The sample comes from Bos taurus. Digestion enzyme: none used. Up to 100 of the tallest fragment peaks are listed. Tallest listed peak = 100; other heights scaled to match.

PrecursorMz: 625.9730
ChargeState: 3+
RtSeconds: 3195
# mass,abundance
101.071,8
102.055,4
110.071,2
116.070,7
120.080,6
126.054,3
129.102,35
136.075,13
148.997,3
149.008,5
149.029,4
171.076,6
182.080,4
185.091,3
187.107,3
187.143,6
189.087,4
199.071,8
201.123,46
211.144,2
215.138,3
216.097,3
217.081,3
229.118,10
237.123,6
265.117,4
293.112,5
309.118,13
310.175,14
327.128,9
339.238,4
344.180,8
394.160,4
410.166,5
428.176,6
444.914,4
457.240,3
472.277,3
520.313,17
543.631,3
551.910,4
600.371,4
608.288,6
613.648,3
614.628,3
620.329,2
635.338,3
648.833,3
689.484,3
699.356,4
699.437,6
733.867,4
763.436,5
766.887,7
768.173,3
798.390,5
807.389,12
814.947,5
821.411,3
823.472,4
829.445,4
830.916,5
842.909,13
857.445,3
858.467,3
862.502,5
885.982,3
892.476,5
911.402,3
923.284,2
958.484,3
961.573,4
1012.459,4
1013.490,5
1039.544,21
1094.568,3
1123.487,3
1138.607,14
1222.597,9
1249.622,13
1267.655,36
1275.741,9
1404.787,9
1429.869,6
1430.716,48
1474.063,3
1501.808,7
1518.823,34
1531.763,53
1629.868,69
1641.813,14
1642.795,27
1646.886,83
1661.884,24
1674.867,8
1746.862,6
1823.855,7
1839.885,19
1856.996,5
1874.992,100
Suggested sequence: ESQTYEVFEKDPIKY
Confidence: 0.99
PTMs: none; Elemental formula: C86H126N18O29; Precursor mass error: +1.8 ppm; Bonds covered: 13 of 14; Protein match: Protein arginine N-methyltransferase 5 (PRMT5, A7YW45); Protein positions: 320-334
Matched peaks: 101.07 is imm(Q), 102.06 is a1, 120.08 is imm(F), 136.08 is imm(Y), 182.08 is y1, 189.09 is a2, 199.07 is b2-18, 217.08 is b2, 310.18 is y2, 327.13 is b3-18, 339.24 is PIK internal, 394.16 is TYE internal, 428.18 is b4-18, 520.31 is y4, 635.34 is y5, 763.44 is y6, 821.41 is y13-18^2, 892.48 is y7, 1039.54 is y8, 1138.61 is y9, 1267.66 is y10, 1430.72 is y11, 1531.76 is y12, 1641.81 is y13-18, 1642.80 is y13-17, 1746.86 is y14